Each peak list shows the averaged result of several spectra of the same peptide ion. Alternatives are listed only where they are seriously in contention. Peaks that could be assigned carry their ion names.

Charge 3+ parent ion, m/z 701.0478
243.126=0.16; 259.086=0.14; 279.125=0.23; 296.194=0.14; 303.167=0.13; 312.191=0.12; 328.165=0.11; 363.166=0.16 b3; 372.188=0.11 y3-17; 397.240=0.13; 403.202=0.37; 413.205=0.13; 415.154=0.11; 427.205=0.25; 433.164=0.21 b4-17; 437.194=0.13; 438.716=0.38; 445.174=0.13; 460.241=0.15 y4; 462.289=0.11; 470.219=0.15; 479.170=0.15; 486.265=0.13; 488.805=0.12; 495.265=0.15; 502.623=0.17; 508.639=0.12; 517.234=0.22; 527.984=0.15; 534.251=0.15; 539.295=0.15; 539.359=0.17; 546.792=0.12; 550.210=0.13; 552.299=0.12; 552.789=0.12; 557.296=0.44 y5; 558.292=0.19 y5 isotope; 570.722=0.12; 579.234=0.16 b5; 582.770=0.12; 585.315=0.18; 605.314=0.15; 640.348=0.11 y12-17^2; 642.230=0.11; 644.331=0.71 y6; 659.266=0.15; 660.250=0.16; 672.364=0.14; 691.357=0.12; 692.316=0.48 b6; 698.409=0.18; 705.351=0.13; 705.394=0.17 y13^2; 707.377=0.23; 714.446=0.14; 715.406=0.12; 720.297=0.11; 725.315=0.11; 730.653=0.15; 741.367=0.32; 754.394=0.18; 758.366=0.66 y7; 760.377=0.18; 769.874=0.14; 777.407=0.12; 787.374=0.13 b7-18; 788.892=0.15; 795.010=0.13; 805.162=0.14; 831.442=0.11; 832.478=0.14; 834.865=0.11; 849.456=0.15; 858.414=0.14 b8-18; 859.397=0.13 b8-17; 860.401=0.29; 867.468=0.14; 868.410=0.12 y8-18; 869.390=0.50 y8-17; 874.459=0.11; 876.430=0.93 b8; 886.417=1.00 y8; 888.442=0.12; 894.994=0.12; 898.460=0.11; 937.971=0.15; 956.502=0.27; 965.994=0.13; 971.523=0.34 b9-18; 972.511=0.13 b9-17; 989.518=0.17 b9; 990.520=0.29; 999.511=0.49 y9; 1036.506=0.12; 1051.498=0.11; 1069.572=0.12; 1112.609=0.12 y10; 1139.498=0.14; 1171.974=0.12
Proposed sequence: QYASEILAILLQNSPANQK (prob. 99%)
Modifications: none
Molecular formula: C93H153N25O30
Order not shown by the fragments: Q1-A3, S4-E5, L7-A8, A16-K19

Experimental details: Sample species: Zea mays. MS/MS fragmentation: CID.